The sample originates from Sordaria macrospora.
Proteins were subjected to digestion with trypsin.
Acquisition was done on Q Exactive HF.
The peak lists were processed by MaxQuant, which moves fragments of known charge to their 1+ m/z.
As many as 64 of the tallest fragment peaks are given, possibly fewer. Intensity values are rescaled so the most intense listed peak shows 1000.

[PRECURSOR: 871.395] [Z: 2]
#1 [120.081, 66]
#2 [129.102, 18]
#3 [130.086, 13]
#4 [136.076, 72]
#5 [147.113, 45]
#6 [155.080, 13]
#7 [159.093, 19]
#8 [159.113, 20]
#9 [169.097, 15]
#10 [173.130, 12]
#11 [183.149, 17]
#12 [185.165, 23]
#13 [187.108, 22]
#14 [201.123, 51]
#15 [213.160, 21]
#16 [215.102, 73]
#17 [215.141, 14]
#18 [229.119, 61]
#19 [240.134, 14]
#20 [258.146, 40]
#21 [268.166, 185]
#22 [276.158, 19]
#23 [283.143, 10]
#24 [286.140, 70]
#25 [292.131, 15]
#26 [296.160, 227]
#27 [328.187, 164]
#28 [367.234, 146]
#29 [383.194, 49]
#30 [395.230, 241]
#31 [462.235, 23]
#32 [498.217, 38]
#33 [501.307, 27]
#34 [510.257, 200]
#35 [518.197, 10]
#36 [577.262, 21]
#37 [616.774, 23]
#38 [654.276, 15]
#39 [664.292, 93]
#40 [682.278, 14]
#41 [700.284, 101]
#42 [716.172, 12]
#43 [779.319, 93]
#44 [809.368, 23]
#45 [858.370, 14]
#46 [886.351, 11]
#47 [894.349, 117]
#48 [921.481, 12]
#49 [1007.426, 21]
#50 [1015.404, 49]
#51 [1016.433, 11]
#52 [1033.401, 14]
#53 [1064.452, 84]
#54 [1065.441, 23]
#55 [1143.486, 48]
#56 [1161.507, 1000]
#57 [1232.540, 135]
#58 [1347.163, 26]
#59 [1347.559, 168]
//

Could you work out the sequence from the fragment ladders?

The neutral mass calculated from the precursor m/z 871.395 and charge 2+ is 1740.775 Da.

With water plus a proton (19.018) as the starting point, the y ladder from the C-terminus reads:
y1 147.113: +128.095 = K
y2 276.158: +129.045 = E
y3 462.235: +186.077 = W
y4 577.262: +115.027 = D
y5 664.292: +87.030 = S
y6 779.319: +115.027 = D
y7 894.349: +115.030 = D
y8 1007.426: +113.077 = L/I
y9 1064.452: +57.026 = G
y10 1161.507: +97.055 = P
y11 1232.540: +71.033 = A
y12 1347.559: +115.019 = D
The whole peptide (MH+) lies 394.22 above the last y ion, matching an unassigned stretch

The b series goes from the N-terminus, and its starting value is a proton (1.007):
b 296.160: +295.153 = an unassigned stretch
b 395.230: +99.070 = V
b 510.257: +115.027 = D

So far the sequence reads {295.153}VDAPGLDDSDWEK, with masses in place of the unread parts. Mass does not tell L from I, so L stands for either.

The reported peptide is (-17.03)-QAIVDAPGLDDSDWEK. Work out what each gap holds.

- (-17.03)-QAI: calculated 295.153, observed 295.153
Calculated mass 1740.784 Da; observed 1740.775 Da.

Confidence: fairly confident
Peaks accounted for: 1161.507 [y10] | 395.230 [b4] | 296.160 [b3] | 510.257 [b5] | 268.166 [a3] | 1347.559 [y12] | 328.187 [internal IVD] | 367.234 [a4] | 1232.540 [y11] | 894.349 [y7] | 664.292 [y5] | 779.319 [y6] | 1064.452 [y9] | 215.102 [internal VD] | 286.140 [internal VDA] | 229.119 [internal LD] | 201.123 [internal LD-CO] | 383.194 [internal VDAP] | 1143.486 [y10-H2O] | 147.113 [y1] | 258.146 [y2-H2O] | 498.217 [internal PGLDD] | 462.235 [y3] | 185.165 [internal IV-CO] | 616.774 [y11²⁺] | 187.108 [internal VD-CO] | 1007.426 [y8] | 577.262 [y4] | 213.160 [internal IV] | 276.158 [y2] | 159.093 [W immonium] | 129.102 [y1-H2O] | 169.097 [internal AP] | 130.086 [y1-NH3] | 155.080 [a2]